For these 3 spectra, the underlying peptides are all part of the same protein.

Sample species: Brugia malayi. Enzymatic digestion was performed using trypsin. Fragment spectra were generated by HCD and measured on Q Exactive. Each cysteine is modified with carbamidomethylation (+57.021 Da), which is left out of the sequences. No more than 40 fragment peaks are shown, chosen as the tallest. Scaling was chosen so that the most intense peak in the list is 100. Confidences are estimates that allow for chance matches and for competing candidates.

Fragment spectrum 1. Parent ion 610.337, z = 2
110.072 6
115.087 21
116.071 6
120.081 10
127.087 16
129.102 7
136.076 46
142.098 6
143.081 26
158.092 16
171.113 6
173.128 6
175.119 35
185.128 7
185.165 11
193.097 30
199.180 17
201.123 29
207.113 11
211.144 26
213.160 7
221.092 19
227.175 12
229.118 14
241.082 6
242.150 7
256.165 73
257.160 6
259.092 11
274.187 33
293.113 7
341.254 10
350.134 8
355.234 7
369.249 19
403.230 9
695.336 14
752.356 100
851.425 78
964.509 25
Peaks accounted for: a2 115.087, Imm-Y 136.076, b2 143.081, y1-NH3 158.092, y1 175.119, internal AL 185.128, internal LV-CO 185.165, internal GY-CO 193.097, internal LL-CO 199.180, internal EV-CO 201.123, internal LV 213.160, internal GY 221.092, internal LL 227.175, internal EV 229.118, internal EE-H2O 241.082, b3 256.165, y2-NH3 257.160, internal EE 259.092, y2 274.187, internal YE 293.113, a4 341.254, internal GYE 350.134, b4 369.249, y3 403.230, y5 695.336, y6 752.356, y7 851.425, y8 964.509
Possible identities:
1. AALLVGYEEVR	very strong, 99%

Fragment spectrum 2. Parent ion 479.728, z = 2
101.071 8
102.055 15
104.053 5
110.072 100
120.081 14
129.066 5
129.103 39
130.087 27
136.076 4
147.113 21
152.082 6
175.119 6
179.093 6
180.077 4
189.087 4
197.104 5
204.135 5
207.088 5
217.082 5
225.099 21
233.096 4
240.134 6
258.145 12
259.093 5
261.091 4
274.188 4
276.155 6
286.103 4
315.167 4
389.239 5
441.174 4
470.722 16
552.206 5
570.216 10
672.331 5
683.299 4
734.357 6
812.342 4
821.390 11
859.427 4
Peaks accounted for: Imm-E 102.055, Imm-H 110.072, y1-H2O 129.103, y1-NH3 130.087, y1 147.113, internal SE-CO 189.087, a2 197.104, b2-H2O 207.088, internal SE 217.082, b2 225.099, y2-H2O 258.145, internal EE 259.093, y2 276.155, y3 389.239, b4 441.174, precursor-H2O++ 470.722, b5-H2O 552.206, b5 570.216, b6 683.299, y6 734.357, b7 812.342, y7 821.390
Possible identities:
1. HSSEELEK	very strong, 99%

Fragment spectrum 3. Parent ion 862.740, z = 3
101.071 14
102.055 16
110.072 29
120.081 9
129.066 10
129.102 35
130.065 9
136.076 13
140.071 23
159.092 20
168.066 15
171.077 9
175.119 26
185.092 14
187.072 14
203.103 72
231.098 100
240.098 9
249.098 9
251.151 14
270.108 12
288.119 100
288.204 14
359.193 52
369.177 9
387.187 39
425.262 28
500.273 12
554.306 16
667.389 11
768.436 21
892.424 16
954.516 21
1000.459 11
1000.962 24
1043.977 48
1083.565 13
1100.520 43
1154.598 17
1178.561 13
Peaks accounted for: Imm-Q 101.071, Imm-E 102.055, Imm-H 110.072, Imm-W 159.092, y1 175.119, internal EG 187.072, a2 203.103, b2 231.098, internal HL 251.151, b3-H2O 270.108, b3 288.119, y2 288.204, a4 359.193, b4-H2O 369.177, b4 387.187, y3 425.262, b5 500.273, y4 554.306, y5 667.389, y6 768.436, y15++ 892.424, y7 954.516, y17++ 1000.459, y17++ isotope 1000.962, y18++ 1043.977, y8 1083.565, y19++ 1100.520, y9 1154.598, y21++ 1178.561
Possible identities:
1. TEGVISSEGSNDQQAEWTLEHLR	very strong, 99%

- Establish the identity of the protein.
  BMA-UNC-84 (Bma-unc-84, A0A0K0JE69).

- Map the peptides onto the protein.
  HSSEELEK (148-155), AALLVGYEEVR (455-465), TEGVISSEGSNDQQAEWTLEHLR (721-743).

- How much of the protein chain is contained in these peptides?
  Coverage by residue: 42 of 1142 (4%).